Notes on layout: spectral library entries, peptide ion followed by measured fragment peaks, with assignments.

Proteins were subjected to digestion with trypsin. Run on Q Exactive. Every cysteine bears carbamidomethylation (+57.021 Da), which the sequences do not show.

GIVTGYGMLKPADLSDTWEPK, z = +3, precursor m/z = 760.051
  104.053 ... 6 <M immonium>
  110.071 ... 5
  120.081 ... 13
  127.086 ... 17
  128.107 ... 5
  129.102 ... 91 <y1-H2O>
  130.065 ... 8
  130.086 ... 9 <y1-NH3>
  132.080 ... 7
  136.076 ... 77 <Y immonium>
  143.117 ... 100 <a2>
  147.112 ... 18 <y1>
  159.091 ... 27 <W immonium>
  169.097 ... 6 <internal PA>
  171.113 ... 53 <b2>
  173.128 ... 12 <internal VT-CO>
  183.112 ... 6 <internal VT-H2O>
  187.086 ... 8
  189.069 ... 5 <internal GM>
  193.096 ... 6 <internal GY-CO>
  201.123 ... 20 <internal VT>
  221.092 ... 10 <internal GY>
  225.159 ... 7
  233.127 ... 9
  240.133 ... 6
  242.186 ... 15 <a3>
  244.165 ... 78 <y2>
  258.159 ... 5
  270.180 ... 13 <b3>
  278.112 ... 15 <internal GYG>
  284.123 ... 14 <internal PAD>
  299.138 ... 14
  333.154 ... 10
  352.130 ... 7 <internal YGM>
  355.196 ... 20 <y3-H2O>
  371.229 ... 5 <b4>
  379.162 ... 7 <internal TGYG>
  384.107 ... 10
  397.206 ... 5 <internal PADL>
  434.202 ... 9
  451.300 ... 14
  482.200 ... 5
  494.239 ... 6
  510.200 ... 5
  559.284 ... 8 <y4>
  581.264 ... 6
  599.262 ... 8 <internal PADLSD>
  605.271 ... 5
  660.330 ... 14 <y5>
  682.301 ... 7
  700.307 ... 7
  708.400 ... 6
  721.295 ... 5
  808.341 ... 14
  862.392 ... 9 <y7>
  971.411 ... 5
  975.472 ... 8 <y8>
  1015.430 ... 10
  1090.497 ... 7 <y9>
  1143.513 ... 6
  1258.597 ... 74 <y11>
  1260.585 ... 9
  1386.660 ... 7
  1386.688 ... 5 <y12>
Conf.: almost certain

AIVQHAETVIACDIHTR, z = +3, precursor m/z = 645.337
  133.043 ... 2 <C(cam) immonium>
  157.134 ... 16 <a2>
  173.129 ... 1 <internal TV-CO>
  175.119 ... 5 <y1>
  181.109 ... 2 <internal HA-CO>
  185.129 ... 12 <b2>
  198.620 ... 1
  198.632 ... 2
  201.124 ... 1 <internal TV>
  207.117 ... 3 <y3^2>
  209.104 ... 5 <internal HA>
  228.135 ... 1 <internal VQ>
  249.099 ... 3
  276.066 ... 1 <internal CD>
  276.167 ... 7 <y2>
  320.136 ... 3 <internal HAE-H2O>
  338.147 ... 2 <internal HAE>
  365.195 ... 2 <internal VQH>
  396.200 ... 2 <y3-NH3>
  413.226 ... 13 <y3>
  421.184 ... 3
  436.232 ... 1 <internal VQHA>
  460.187 ... 2 <internal IACD>
  520.253 ... 2
  521.319 ... 4 <a5>
  526.311 ... 31 <y4>
  532.218 ... 2
  538.263 ... 2
  549.244 ... 2
  549.316 ... 7 <b5>
  565.274 ... 2
  597.246 ... 1
  620.354 ... 9 <b6>
  631.281 ... 1
  641.338 ... 22 <y5>
  648.311 ... 10
  651.347 ... 1
  666.320 ... 5
  737.361 ... 2
  747.380 ... 2
  749.396 ... 14 <b7>
  784.345 ... 3 <y6-NH3>
  801.368 ... 59 <y6>
  803.364 ... 1
  806.417 ... 3
  832.431 ... 36 <b8-H2O>
  850.443 ... 27 <b8>
  855.385 ... 5 <y7-NH3>
  872.405 ... 100 <y7>
  903.505 ... 2
  905.486 ... 1
  921.519 ... 3 <a9>
  931.503 ... 30 <b9-H2O>
  949.512 ... 18 <b9>
  967.464 ... 2
  985.490 ... 45 <y8>
  1062.595 ... 6 <b10>
  1084.560 ... 7 <y9>
  1185.606 ... 8 <y10>
  1314.646 ... 8 <y11>
  1385.684 ... 13 <y12>
  1504.731 ... 4
  1522.747 ... 8 <y13>
  1749.872 ... 2 <y15>
Conf.: almost certain